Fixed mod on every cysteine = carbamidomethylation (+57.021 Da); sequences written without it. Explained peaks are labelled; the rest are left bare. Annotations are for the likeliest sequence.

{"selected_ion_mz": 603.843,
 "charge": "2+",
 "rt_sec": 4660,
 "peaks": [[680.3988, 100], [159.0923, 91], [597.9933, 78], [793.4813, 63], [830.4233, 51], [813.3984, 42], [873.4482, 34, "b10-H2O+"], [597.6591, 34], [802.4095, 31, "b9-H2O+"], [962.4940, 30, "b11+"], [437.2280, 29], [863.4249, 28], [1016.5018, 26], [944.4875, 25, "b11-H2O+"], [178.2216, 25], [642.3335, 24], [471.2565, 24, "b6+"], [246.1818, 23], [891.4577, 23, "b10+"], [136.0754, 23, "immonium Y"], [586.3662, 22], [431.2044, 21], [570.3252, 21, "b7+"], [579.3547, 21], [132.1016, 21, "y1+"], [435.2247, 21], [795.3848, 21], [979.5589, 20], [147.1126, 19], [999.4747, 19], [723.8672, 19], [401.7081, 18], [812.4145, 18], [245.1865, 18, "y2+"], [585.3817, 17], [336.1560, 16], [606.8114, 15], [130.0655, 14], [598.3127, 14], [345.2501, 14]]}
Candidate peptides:
  VGATAAVYSAAIL (0.99)
Modified residues: none | Calculated monoisotopic mass: 1205.6656 Da | Intensity explained: 21% | Backbone bonds with an ion: 5 of 12 | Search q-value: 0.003 | Termini: one end was not made by the enzyme | Stretches of unproven order: V1-A6, Y8-A10

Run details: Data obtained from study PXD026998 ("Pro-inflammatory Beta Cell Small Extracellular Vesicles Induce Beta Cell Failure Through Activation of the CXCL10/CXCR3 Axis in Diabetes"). The analysed material came from Mus musculus. Pelleted small EVs lysed in 2% SDS, BCA quantified, trypsin digested overnight; nanoLC-MS/MS on Orbitrap Fusion Lumos in data-dependent mode; MaxQuant/Andromeda search against mouse SwissProt, label-free with match between runs. Sample details: strain: MIN6; material: small extracellular vesicles from beta cells. The protease used was trypsin. Acquisition details: instrument Orbitrap Fusion Lumos, fragmentation HCD.